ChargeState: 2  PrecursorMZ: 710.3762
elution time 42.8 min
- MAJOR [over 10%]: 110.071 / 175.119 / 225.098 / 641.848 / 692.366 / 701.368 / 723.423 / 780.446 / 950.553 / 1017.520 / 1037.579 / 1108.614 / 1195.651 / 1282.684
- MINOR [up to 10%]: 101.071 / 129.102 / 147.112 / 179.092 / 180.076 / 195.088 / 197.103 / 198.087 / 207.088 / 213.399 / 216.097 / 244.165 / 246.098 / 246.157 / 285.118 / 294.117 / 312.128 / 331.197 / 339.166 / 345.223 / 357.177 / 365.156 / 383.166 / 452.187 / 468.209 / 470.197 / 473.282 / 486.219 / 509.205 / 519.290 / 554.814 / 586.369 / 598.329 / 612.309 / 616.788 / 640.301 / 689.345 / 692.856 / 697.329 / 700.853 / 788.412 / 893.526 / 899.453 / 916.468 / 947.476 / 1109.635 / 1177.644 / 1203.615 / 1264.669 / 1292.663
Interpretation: HSSASGIGHIQVAR
Confidence: near certain
Modified residues: none | Precursor error: -0.0 ppm | Bond coverage: 13 of 13 | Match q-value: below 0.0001 | From protein: Sialoadhesin (Siglec1, Q62230) | Residues: 1389-1402 | Organism: Mus musculus | Residues whose order the peaks leave open: none
Assigned peaks: 175.119 -> y1+, 246.157 -> y2+, 345.223 -> y3+, 473.282 -> y4+, 586.369 -> y5+, 723.423 -> y6+, 780.446 -> y7+, 893.526 -> y8+, 950.553 -> y9+, 1037.579 -> y10+, 519.290 -> y10++, 1108.614 -> y11+, 554.814 -> y11++, 1195.651 -> y12+, 598.329 -> y12++, 1282.684 -> y13+, 641.848 -> y13++, 225.098 -> b2+, 312.128 -> b3+, 383.166 -> b4+, 470.197 -> b5+, 640.301 -> b7+, 697.329 -> b8+, 947.476 -> b10+, 1177.644 -> y12-H2O+, 1264.669 -> y13-H2O+, 207.088 -> b2-H2O+, 294.117 -> b3-H2O+, 365.156 -> b4-H2O+, 452.187 -> b5-H2O+, 509.205 -> b6-H2O+, 197.103 -> a2+, 612.309 -> a7+, 701.368 -> parent-H2O++, 195.088 -> int(GH), 198.087 -> int(ASG-H2O), 216.097 -> int(ASG), 101.071 -> imm. Q, 110.071 -> imm. H

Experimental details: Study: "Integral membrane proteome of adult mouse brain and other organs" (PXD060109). The sample originates from Mus musculus. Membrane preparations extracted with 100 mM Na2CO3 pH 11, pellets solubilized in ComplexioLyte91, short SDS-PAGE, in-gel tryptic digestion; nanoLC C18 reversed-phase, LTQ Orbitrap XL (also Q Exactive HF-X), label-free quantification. Protease used: trypsin.